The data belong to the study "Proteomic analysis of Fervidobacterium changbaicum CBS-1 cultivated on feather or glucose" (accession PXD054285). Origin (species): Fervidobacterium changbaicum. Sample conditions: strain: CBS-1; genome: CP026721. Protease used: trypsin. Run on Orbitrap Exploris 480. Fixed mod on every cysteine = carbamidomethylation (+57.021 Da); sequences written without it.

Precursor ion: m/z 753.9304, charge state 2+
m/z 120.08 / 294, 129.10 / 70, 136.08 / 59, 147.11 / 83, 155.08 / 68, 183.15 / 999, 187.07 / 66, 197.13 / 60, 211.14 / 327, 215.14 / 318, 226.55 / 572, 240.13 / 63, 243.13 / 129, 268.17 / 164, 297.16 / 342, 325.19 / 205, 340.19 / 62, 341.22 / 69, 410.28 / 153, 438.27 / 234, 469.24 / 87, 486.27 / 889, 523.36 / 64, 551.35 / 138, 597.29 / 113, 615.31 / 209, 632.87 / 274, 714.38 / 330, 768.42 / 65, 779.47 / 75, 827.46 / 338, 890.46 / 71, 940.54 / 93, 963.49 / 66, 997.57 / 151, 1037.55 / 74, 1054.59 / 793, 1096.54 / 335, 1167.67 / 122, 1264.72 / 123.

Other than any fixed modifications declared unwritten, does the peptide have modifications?
The answer is no.

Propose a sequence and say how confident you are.
EIPIGGLIVEPGNAK [almost certain, 99%]

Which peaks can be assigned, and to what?
y1-H2O (129.10), y1 (147.11), internal PG (155.08), internal IP-CO (183.15), internal IP (211.14), a2 (215.14), b2 (243.13), internal PIG (268.17), internal PIGG (325.19), b3 (340.19), internal IGGL (341.22), internal PIGGL (438.27), y5-NH3 (469.24), y5 (486.27), internal PIGGLI (551.35), y6-H2O (597.29), y6 (615.31), y13^2 (632.87), y7 (714.38), y8 (827.46), y9 (940.54), y10 (997.57), y11 (1054.59), y12 (1167.67), y13 (1264.72)

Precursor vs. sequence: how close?
Calculation gives m/z 753.9299, hence an error of +0.6 ppm.

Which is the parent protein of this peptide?
4Fe-4S dicluster domain-containing protein (CBS1_03520, A0ABX5QQZ7), residues 9 to 23.

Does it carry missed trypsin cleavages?
It has none.